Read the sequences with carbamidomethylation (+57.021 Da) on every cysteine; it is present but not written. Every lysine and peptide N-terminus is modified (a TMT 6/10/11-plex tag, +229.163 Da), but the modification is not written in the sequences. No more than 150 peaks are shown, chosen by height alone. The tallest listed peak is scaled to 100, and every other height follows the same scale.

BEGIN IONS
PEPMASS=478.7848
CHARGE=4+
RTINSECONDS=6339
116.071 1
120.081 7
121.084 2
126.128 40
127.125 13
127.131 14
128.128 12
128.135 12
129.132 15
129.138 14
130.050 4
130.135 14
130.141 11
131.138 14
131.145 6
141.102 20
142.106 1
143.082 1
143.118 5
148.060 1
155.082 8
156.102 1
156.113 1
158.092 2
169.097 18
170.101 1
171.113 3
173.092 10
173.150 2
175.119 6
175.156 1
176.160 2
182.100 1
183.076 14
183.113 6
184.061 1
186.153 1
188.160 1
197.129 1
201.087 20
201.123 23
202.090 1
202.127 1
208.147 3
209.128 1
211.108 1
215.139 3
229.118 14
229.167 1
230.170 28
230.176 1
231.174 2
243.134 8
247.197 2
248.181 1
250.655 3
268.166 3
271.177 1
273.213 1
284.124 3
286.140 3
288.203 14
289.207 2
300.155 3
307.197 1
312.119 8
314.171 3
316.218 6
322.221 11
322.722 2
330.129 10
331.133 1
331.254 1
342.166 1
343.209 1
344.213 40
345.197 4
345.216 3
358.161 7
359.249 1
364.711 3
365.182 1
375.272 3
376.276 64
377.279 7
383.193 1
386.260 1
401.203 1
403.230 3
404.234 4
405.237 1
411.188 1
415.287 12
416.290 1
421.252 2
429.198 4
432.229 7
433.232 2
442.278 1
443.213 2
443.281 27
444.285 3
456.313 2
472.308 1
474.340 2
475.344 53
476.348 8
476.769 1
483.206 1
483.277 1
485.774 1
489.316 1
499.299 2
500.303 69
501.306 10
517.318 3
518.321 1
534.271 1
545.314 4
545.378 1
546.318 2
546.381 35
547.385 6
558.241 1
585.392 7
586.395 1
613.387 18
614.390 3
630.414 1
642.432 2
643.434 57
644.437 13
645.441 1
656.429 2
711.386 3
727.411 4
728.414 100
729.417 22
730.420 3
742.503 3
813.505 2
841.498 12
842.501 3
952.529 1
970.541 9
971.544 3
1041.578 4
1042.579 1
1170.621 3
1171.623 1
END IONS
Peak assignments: 376.276 y1 +K, 475.344 y2 +V, 546.381 y3 +A, 643.434 y4 +P, 322.221 y4(2+), 742.503 y5 +V, 344.213 b1 +N, 443.281 b2 +V, 500.303 b3 +G, 613.387 b4 +L, 728.414 b5 +D, 841.498 b6 +I, 970.541 b7 +E, 1041.578 b8 +A, 1170.621 b9 +E, 359.249 y1-NH3, 483.277 b3-NH3, 711.386 b5-NH3, 952.529 b7-H2O, 316.218 a1, 415.287 a2, 472.308 a3, 585.392 a4, 813.505 a6, 141.102 PA-CO internal, 143.118 GL-CO internal, 169.097 PA internal, 171.113 GL internal, 173.092 EA-CO internal, 183.076 EA-H2O internal, 197.129 VP internal, 201.087 EA internal, 201.123 LD-CO internal, 215.139 IE-CO internal, 229.118 LD internal, 243.134 IE internal, 268.166 VPA internal, 286.140 GLD internal, 300.155 AEV internal, 312.119 EAE-H2O internal, 314.171 IEA internal, 330.129 EAE internal, 358.161 DIE internal, 429.198 DIEA internal, 443.213 IEAE internal, 230.170 intact tag, 126.128 reporter ion, 127.125 reporter ion, 127.131 reporter ion, 128.128 reporter ion, 128.135 reporter ion, 129.132 reporter ion, 129.138 reporter ion, 130.135 reporter ion, 130.141 reporter ion, 131.138 reporter ion, 131.145 reporter ion, 142.106 PA-CO internal 13C, 170.101 PA internal 13C, 202.090 EA internal 13C, 202.127 LD-CO internal 13C, 231.174 intact tag 13C, 322.722 y4(2+) 13C, 331.133 EAE internal 13C, 345.216 b1 13C, 377.279 y1 13C, 416.290 a2 13C, 444.285 b2 13C, 476.348 y2 13C, 501.306 b3 13C, 547.385 y3 13C, 586.395 a4 13C, 614.390 b4 13C, 644.437 y4 13C, 645.441 y4 13C2, 729.417 b5 13C, 730.420 b5 13C2, 842.501 b6 13C, 971.544 b7 13C, 1042.579 b8 13C, 1171.623 b9 13C
Top hit: NVGLDIEAEVPAVK
How sure: secure
Precursor error: +1.0 ppm
Intensity explained: 86%
Bonds covered: 13 of 13
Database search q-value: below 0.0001
Protein's organism: Homo sapiens

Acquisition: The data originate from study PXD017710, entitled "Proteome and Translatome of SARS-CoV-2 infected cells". The specimen is from Homo sapiens. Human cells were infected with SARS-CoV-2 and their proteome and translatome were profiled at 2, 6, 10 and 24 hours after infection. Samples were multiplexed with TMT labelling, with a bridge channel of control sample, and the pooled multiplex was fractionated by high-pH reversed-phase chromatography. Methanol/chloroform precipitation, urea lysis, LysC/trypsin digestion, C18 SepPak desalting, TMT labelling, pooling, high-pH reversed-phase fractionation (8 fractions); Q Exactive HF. Experimental condition: run type: fraction series; material: cells; fraction: 3. Enzymatic digestion was performed using trypsin. Instrument and fragmentation method: Q Exactive HF, HCD.